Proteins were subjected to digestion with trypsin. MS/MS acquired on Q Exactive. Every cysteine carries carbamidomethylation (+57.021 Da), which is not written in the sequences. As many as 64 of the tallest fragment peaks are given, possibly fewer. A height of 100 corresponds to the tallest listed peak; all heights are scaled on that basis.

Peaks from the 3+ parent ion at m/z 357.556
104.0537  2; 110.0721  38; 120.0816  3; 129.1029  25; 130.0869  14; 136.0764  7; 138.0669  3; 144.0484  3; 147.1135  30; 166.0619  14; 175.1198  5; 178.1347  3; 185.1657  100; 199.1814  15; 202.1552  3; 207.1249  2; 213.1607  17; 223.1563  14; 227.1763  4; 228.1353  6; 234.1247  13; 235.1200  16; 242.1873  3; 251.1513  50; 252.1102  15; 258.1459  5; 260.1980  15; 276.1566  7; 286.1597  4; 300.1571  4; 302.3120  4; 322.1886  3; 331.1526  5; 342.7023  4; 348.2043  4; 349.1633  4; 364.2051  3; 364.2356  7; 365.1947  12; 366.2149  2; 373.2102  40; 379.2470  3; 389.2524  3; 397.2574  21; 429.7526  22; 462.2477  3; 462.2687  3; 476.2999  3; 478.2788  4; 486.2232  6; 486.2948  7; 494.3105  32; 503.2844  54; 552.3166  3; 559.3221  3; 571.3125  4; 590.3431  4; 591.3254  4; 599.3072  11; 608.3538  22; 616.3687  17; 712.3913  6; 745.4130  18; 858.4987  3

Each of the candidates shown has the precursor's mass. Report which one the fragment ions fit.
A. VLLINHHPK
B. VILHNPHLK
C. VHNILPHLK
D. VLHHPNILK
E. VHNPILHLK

Option B, VILHNPHLK. b and y ion matches: 7 for A, 11 for B, 5 for C, 6 for D and 4 for E.

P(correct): 99%
Fragment ions: 110.0721 imm. H, 129.1029 y1-H2O, 130.0869 y1-NH3, 147.1135 y1, 185.1657 a2, 199.1814 internal IL-CO, 207.1249 internal PH-CO, 213.1607 b2, 223.1563 internal LH-CO, 227.1763 internal IL, 235.1200 internal PH, 242.1873 y2-H2O, 251.1513 internal LH, 252.1102 internal HN, 260.1980 y2, 348.2043 internal PHL, 349.1633 internal HNP, 364.2356 internal ILH, 365.1947 internal LHN, 373.2102 y6 2+, 379.2470 y3-H2O, 397.2574 y3, 429.7526 y7 2+, 462.2477 internal LHNP, 476.2999 y4-H2O, 478.2788 internal ILHN, 486.2232 internal HNPH, 486.2948 y8 2+, 494.3105 y4, 591.3254 y5-NH3, 608.3538 y5, 745.4130 y6, 858.4987 y7